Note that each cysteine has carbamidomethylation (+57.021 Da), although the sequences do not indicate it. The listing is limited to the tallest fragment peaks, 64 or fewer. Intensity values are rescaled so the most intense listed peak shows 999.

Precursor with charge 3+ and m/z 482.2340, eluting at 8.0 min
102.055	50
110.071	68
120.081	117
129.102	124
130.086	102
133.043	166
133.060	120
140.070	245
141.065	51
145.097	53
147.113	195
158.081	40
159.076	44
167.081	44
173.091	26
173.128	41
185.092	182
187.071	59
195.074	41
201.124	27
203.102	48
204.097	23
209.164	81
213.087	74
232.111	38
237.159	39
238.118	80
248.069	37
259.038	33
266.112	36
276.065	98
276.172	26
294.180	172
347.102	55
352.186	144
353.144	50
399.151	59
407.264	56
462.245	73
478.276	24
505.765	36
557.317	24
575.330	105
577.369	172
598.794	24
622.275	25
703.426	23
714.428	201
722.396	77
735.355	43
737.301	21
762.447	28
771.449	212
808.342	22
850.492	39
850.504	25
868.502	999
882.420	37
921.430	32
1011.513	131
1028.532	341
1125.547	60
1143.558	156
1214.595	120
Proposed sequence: ETADCPGHGLLFK
ID confidence: 99%
PTMs: only the fixed ones | Formula: C63H97N17O20S | Theoretical neutral mass: 1443.6816 Da | Precursor error: -1.0 ppm | Bonds covered: 10 of 12 | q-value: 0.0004 | Precursor neutral mass: 1443.680 Da
Explained peaks:
* 147.113 = y1
* 294.180 = y2
* 407.264 = y3
* 577.369 = y5
* 714.428 = y6
* 771.449 = y7
* 868.502 = y8
* 1028.532 = y9
* 1143.558 = y10
* 1214.595 = y11
* 129.102 = y1-H2O
* 130.086 = y1-NH3
* 276.172 = y2-H2O
* 1011.513 = y9-NH3
* 1125.547 = y10-H2O
* 598.794 = y11-H2O²⁺
* 213.087 = b2-H2O
* 399.151 = b4-H2O
* 102.055 = a1
* 203.102 = a2
* 145.097 = int TA-CO
* 159.076 = int AD-CO
* 173.091 = int TA
* 187.071 = int AD
* 248.069 = int DC-CO
* 276.065 = int DC
* 347.102 = int ADC
* 462.245 = int PGHGL
* 575.330 = int PGHGLL
* 110.071 = Imm-H
* 120.081 = Imm-F
* 133.043 = Imm-C(cam)

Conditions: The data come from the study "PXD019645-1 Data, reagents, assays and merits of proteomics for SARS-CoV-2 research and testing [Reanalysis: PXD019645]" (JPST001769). Digestion: trypsin. Data were collected on Orbitrap Fusion Lumos.